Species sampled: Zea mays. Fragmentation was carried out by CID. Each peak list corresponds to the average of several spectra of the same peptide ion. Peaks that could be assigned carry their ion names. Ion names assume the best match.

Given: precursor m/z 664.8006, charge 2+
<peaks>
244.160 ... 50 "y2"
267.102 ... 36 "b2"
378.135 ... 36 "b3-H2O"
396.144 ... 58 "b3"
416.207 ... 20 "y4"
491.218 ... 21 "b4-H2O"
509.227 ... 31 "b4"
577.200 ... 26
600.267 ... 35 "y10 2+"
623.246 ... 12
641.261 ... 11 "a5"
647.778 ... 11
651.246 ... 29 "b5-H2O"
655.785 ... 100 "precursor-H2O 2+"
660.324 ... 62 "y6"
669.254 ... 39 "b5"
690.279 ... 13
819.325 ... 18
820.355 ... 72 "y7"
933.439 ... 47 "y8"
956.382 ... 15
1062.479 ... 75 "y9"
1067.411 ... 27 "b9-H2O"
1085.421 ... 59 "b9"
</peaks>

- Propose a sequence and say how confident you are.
  EHEIC(cam)PFGDPK
Assignment confidence: 0.99
Could also be: none in contention